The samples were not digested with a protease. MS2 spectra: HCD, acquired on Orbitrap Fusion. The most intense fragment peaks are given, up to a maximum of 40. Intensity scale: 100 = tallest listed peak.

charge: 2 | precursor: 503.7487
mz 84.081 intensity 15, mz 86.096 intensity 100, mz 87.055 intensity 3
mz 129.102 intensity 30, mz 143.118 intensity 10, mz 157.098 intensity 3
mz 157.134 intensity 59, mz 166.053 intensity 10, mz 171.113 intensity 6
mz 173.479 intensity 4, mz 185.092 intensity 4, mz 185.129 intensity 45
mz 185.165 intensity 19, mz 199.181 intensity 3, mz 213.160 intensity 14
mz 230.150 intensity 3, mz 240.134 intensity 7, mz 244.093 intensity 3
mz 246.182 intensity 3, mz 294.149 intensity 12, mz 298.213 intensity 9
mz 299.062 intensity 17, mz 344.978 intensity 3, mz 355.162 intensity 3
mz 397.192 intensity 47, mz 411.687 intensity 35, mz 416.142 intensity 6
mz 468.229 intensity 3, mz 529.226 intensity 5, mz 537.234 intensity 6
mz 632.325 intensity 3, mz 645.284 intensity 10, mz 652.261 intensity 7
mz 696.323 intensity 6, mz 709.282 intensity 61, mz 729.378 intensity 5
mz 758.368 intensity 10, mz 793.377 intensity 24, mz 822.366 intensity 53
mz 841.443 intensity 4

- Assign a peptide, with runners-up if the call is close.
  {"ALLGDNEKM[Oxidation]": 0.99}

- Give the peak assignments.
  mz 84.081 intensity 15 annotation immonium K-NH3, mz 86.096 intensity 100 annotation immonium L/I, mz 87.055 intensity 3 annotation immonium N
mz 129.102 intensity 30 annotation unknown, mz 143.118 intensity 10 annotation int LG-CO, mz 157.098 intensity 3 annotation unknown
mz 157.134 intensity 59 annotation a2+, mz 166.053 intensity 10 annotation y1+, mz 171.113 intensity 6 annotation int LG
mz 173.479 intensity 4 annotation unknown, mz 185.092 intensity 4 annotation unknown, mz 185.129 intensity 45 annotation b2+
mz 185.165 intensity 19 annotation unknown, mz 199.181 intensity 3 annotation unknown, mz 213.160 intensity 14 annotation unknown
mz 230.150 intensity 3 annotation y2-CH4SO+, mz 240.134 intensity 7 annotation unknown, mz 244.093 intensity 3 annotation int NE
mz 246.182 intensity 3 annotation unknown, mz 294.149 intensity 12 annotation y2+, mz 298.213 intensity 9 annotation b3+
mz 299.062 intensity 17 annotation unknown, mz 344.978 intensity 3 annotation unknown, mz 355.162 intensity 3 annotation unknown
mz 397.192 intensity 47 annotation unknown, mz 411.687 intensity 35 annotation y7++, mz 416.142 intensity 6 annotation int GDNE
mz 468.229 intensity 3 annotation y8++, mz 529.226 intensity 5 annotation unknown, mz 537.234 intensity 6 annotation y4+
mz 632.325 intensity 3 annotation unknown, mz 645.284 intensity 10 annotation y6-CH4SO+, mz 652.261 intensity 7 annotation y5+
mz 696.323 intensity 6 annotation b7-NH3+, mz 709.282 intensity 61 annotation y6+, mz 729.378 intensity 5 annotation unknown
mz 758.368 intensity 10 annotation y7-CH4SO+, mz 793.377 intensity 24 annotation unknown, mz 822.366 intensity 53 annotation y7+
mz 841.443 intensity 4 annotation b8+

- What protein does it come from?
  Phosphatidylinositol 3-kinase catalytic subunit type 3 (PIK3C3, Q8NEB9), residues 575 to 583.

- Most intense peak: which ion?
  The peak at m/z 86.096 is the ion immonium L/I, which here means the immonium ion of leucine or isoleucine.